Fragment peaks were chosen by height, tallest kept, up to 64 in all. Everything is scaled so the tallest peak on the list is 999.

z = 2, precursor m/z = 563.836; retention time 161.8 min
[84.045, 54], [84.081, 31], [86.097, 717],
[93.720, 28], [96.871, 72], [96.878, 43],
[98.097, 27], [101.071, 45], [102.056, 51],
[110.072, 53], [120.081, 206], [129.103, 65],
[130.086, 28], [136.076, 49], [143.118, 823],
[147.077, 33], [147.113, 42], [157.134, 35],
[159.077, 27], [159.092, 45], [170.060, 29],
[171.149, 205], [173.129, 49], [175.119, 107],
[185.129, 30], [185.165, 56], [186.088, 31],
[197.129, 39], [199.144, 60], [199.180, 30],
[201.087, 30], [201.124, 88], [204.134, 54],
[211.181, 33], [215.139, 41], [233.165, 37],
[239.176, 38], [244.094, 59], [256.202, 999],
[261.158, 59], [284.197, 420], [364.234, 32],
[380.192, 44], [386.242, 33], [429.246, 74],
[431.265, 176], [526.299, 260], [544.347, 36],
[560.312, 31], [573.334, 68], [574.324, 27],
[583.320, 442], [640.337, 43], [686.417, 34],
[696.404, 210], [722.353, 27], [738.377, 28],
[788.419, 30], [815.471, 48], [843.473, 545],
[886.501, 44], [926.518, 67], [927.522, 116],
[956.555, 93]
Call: [+57.0215]-LLFLGPPGAGK (0.80)
Observed mass: 1125.657 Da
Assignments: 147.11 (y1 +K); 204.13 (y2 +G); 429.25 (y5 +PGA); 526.30 (y6 +P); 583.32 (y7 +G); 696.40 (y8 +L); 843.47 (y9 +F); 956.56 (y10 +L); 284.20 (b2 +[+57.0215]-LL); 431.27 (b3 +F); 544.35 (b4 +L); 129.10 (y1-H2O); 130.09 (y1-NH3); 143.12 (a1); 256.20 (a2); 186.09 (int(GAG)); 233.17 (int(LF-CO)); 261.16 (int(LF)); 380.19 (int(PPGAG)); 84.08 (imm. K-NH3); 86.10 (imm. L/I); 120.08 (imm. F)

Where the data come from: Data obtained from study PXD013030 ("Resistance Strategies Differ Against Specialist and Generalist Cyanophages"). Sample details: organism: Synechococcus; treatment: cyanophage infection. Protein cleavage by trypsin. MS/MS on Q Exactive, fragmentation by HCD.